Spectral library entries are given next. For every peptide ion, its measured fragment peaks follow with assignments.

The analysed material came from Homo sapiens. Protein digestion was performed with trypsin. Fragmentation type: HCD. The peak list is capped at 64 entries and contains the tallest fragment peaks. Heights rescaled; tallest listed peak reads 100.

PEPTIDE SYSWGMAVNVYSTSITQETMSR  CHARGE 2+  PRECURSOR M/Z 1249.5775
```
2076.114: 9;
1877.468: 10;
1864.331: 10;
1787.859: 13;
1786.885: 16 [y16];
1756.250: 9;
1716.798: 29;
1715.845: 14 [y15];
1688.758: 11;
1618.754: 15;
1616.760: 75 [y14];
1503.729: 28;
1502.703: 24 [y13];
1480.328: 8;
1403.649: 100 [y12];
1240.578: 62 [y11];
1218.571: 9;
1153.560: 13 [y10];
1096.511: 11;
1052.508: 25 [y9];
896.448: 9;
852.392: 38 [y7];
783.301: 10 [b7];
765.310: 23 [b7-H2O];
751.350: 10 [y6];
623.276: 20 [y5];
508.840: 7;
498.850: 8;
494.242: 8 [y4];
376.162: 7 [y3-NH3];
345.956: 6;
246.119: 7;
240.936: 5;
204.089: 8;
196.091: 6;
159.092: 11 [W immonium];
138.055: 5;
126.588: 4;
126.055: 5
```
Confidence in the match: near certain

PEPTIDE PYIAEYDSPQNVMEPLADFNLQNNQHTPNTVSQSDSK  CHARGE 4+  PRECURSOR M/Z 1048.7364
```
3376.655: 13;
3305.262: 11;
3301.724: 6;
3288.340: 10;
3284.501: 7;
3236.921: 9;
1637.714: 6 [b14];
1493.699: 5;
1408.147: 18 [y25 2+];
1400.131: 5;
1399.648: 5 [y25-NH3 2+];
1377.631: 15 [b12];
1342.631: 13 [y24 2+];
1333.619: 6 [y24-H2O 2+];
1300.616: 5 [y12];
1279.582: 28;
1278.601: 100;
1278.117: 67 [y23 2+];
1270.093: 17;
1269.608: 15;
1269.131: 6;
1261.554: 6;
1229.586: 6 [y22 2+];
1173.038: 18 [y21 2+];
1164.528: 23 [b10];
1163.552: 12 [y11];
1161.543: 5;
1137.522: 14 [y20 2+];
1080.006: 12 [y19 2+];
1062.503: 30 [y10];
1006.472: 9 [y18 2+];
949.453: 6 [y17 2+];
939.407: 29 [b8];
921.400: 8 [b8-H2O];
884.395: 5 [y16-NH3 2+];
852.740: 28;
852.394: 42;
828.881: 5 [y15 2+];
804.350: 5;
737.349: 15 [b6];
705.281: 7;
699.312: 6 [int PQNVME];
689.318: 48;
680.811: 4;
651.293: 23 [y6];
639.784: 21;
574.287: 26 [b5];
526.262: 5;
445.244: 11 [b4];
439.229: 7 [int PQNV];
436.203: 6 [y4];
427.191: 4 [int SPQN];
397.208: 10 [int PLAD];
374.207: 17 [b3];
340.161: 20 [int PQN];
282.180: 5 [int PLA];
261.122: 21 [b2];
261.090: 8 [int ME];
234.146: 8 [y2];
233.128: 13 [a2];
226.118: 11 [int PQ];
211.144: 9 [int PL];
186.123: 5;
183.149: 10 [int PL-CO]
```
Confidence in the match: near certain